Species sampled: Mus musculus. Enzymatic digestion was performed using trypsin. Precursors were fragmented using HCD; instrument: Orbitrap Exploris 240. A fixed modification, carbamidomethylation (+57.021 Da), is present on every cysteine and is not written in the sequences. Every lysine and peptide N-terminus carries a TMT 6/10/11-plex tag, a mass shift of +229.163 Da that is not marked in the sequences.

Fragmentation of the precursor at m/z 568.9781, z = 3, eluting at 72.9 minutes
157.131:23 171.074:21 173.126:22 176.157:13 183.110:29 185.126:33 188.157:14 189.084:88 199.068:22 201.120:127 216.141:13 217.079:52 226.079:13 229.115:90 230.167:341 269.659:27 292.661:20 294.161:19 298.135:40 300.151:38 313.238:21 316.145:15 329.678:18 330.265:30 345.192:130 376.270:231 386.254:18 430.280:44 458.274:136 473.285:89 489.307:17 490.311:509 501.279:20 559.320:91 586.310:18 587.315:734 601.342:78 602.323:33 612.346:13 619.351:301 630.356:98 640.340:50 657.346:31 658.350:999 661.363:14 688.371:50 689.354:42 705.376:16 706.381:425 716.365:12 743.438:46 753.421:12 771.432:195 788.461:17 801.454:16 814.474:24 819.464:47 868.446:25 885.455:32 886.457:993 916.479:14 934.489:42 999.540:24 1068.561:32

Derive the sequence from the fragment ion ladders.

The precursor is at m/z 568.9781, its charge is 3+, and its neutral mass is 1703.912 Da.

The y series is read from the C-terminus and starts from water plus a proton (19.018):
y1 376.270: +357.252 = K(+229.16)
y2 490.311: +114.041 = N
y3 619.351: +129.040 = E
y4 706.381: +87.030 = S
y5 819.464: +113.083 = L/I
y6 934.489: +115.025 = D
Subtract the last y ion from the whole peptide (MH+): 770.43 = a gap, not read here

In the b series, reading runs from the N-terminus and begins at a proton (1.007):
b1 345.192: +344.185 = D with the terminal +229.16
b2 458.274: +113.082 = L/I
b3 587.315: +129.041 = E
b4 658.350: +71.035 = A
b5 771.432: +113.082 = L/I
b6 886.457: +115.025 = D
b7 999.540: +113.083 = L/I

Matched to DLEALDLSENK, 1703.935 Da calc. The steps do not tell L from I, so the letters chosen there are not shown by the ladders.

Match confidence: very high
Fragment ions: 376.270 -> y(1), 490.311 -> y(2), 619.351 -> y(3), 706.381 -> y(4), 819.464 -> y(5), 934.489 -> y(6), 345.192 -> b(1), 458.274 -> b(2), 587.315 -> b(3), 658.350 -> b(4), 771.432 -> b(5), 886.457 -> b(6), 999.540 -> b(7), 473.285 -> y(2)-17, 601.342 -> y(3)-18, 602.323 -> y(3)-17, 688.371 -> y(4)-18, 689.354 -> y(4)-17, 801.454 -> y(5)-18, 916.479 -> y(6)-18, 640.340 -> b(4)-18, 753.421 -> b(5)-18, 868.446 -> b(6)-18, 1068.561 -> b(8)-18, 430.280 -> a(2), 559.320 -> a(3), 630.356 -> a(4), 743.438 -> a(5), 157.131 -> AL-28 internal, 173.126 -> LS-28 internal, 183.110 -> LS-18 internal, 185.126 -> AL internal, 189.084 -> SE-28 internal, 199.068 -> SE-18 internal, 201.120 -> LS internal, 217.079 -> SE internal, 229.115 -> LD internal, 298.135 -> DLS-18 internal, 300.151 -> ALD internal, 316.145 -> DLS internal, 230.167 -> whole tag